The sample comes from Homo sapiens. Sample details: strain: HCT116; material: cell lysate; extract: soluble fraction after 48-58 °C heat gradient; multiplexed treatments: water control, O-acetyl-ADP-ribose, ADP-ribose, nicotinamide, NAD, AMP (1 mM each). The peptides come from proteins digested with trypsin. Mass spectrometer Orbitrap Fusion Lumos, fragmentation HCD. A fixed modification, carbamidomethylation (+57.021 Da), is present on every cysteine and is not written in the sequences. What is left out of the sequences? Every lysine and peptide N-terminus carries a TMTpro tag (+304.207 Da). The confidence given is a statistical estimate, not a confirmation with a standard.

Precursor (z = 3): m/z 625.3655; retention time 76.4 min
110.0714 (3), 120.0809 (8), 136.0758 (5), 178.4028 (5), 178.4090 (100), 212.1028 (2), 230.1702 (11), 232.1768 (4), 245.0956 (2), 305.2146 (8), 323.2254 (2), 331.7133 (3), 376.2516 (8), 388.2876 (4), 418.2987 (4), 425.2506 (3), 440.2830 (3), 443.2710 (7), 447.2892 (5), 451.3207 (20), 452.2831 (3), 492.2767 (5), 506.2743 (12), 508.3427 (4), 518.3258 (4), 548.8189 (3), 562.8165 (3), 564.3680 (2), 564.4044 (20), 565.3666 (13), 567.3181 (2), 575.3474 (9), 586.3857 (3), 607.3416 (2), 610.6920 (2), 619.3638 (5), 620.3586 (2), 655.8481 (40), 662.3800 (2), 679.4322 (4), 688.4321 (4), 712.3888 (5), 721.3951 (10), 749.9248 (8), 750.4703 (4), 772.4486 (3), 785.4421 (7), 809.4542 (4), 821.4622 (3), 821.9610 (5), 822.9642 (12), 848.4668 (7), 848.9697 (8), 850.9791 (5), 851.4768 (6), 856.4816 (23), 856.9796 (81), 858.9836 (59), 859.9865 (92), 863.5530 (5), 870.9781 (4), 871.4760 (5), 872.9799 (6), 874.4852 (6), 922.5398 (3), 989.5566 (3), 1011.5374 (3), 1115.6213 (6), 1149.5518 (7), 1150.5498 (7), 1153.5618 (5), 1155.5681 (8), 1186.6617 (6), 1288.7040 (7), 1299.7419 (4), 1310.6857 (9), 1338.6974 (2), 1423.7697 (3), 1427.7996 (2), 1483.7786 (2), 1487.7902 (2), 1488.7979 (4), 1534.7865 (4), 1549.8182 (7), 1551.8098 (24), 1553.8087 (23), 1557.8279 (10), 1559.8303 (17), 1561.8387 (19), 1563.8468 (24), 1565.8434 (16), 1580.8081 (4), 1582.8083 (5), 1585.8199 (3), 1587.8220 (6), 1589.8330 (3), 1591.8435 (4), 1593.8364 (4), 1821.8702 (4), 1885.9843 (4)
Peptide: AAQLATEIADIK and a sodium ion in place of a proton (+21.982 Da), position not fixed by the fragments (prob. 40%)
Precursor neutral mass: 1873.075 Da
What each peak is:
tag ion 305.2146
b1 376.2516
b2 447.2892
y1 451.3207
y2 564.4044
b3 575.3474
precursor-H2O^3 619.3638
y3 679.4322
b4 688.4321
y11^2 749.9248
y4 750.4703
y5 863.5530
b7 1011.5374
y7 1115.6213
y8 1186.6617
y9 1299.7419
b10 1310.6857
b11 1423.7697
y10 1427.7996